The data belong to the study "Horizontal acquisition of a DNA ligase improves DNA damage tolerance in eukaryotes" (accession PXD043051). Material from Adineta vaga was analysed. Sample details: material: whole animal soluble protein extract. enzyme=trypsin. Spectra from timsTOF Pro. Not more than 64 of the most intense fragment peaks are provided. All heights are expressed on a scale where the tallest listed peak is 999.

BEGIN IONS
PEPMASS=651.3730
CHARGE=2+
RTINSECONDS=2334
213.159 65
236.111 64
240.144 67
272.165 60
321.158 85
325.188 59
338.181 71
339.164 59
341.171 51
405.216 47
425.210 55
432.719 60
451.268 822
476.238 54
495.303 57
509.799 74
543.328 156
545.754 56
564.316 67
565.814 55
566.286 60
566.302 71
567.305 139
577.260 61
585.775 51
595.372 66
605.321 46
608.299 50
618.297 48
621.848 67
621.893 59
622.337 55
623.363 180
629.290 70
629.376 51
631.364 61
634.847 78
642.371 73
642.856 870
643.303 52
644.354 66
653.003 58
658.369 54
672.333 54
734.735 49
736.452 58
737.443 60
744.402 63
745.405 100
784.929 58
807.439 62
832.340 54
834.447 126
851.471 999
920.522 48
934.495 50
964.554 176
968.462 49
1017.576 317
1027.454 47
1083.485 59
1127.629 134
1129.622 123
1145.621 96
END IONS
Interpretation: RQPIQLDIYR (confidence 50%); RQPIQLDLYR (confidence 50%)
Precursor neutral mass: 1300.731 Da
Annotation, assuming the first: 321.158 y2-NH3, 338.181 y2, 451.268 y3, 495.303 b4, 564.316 b9++, 566.286 y4, 595.372 a5, 623.363 b5, 642.371 parent-H2O++, 642.856 parent-NH3++, 736.452 b6, 807.439 y6, 834.447 b7-NH3, 851.471 b7, 920.522 y7, 964.554 b8, 1017.576 y8, 1127.629 b9, 1145.621 y9